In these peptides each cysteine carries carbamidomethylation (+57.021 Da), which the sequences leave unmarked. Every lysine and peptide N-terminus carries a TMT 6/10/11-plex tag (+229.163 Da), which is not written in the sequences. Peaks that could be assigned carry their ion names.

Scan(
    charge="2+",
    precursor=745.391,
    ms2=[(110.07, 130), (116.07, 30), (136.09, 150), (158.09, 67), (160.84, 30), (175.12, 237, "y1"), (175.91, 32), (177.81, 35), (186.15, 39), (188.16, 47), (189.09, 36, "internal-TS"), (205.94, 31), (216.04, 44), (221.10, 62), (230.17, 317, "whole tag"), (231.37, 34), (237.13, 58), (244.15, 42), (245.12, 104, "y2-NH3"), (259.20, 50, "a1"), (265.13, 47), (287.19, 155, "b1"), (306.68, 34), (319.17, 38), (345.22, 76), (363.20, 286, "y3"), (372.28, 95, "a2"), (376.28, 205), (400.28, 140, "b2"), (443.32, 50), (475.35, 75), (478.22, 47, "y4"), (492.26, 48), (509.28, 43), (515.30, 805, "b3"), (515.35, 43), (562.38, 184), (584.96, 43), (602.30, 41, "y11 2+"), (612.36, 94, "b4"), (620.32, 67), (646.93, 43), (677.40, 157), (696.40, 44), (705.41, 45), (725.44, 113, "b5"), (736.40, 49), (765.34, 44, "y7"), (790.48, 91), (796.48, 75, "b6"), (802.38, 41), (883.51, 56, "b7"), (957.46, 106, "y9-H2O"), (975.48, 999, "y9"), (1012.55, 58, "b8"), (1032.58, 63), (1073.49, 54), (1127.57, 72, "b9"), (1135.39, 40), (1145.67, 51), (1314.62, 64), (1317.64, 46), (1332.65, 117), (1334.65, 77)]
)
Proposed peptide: GLDPLASEDTSR
Estimated confidence: secure, 99%
Mods: only the fixed ones
Theoretical neutral mass: 1488.7623 Da
Intensity explained: 59%
Bonds covered: 10 of 11
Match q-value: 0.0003
Protein match: Outer kinetochore KNL1 complex subunit ZWINT (ZWINT, O95229)
Organism: Homo sapiens
Neutral mass: 1488.767 Da
Residues whose order the peaks leave open: T10-S11

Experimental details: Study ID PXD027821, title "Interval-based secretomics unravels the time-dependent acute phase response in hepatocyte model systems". Biological source: Homo sapiens. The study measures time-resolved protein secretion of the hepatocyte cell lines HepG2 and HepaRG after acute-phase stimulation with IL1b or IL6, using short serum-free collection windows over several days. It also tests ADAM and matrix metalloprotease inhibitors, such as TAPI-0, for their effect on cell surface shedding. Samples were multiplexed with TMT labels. Recorded for this sample: material: secretome (cell culture supernatant). Digestion protease: trypsin. MS used: Q Exactive.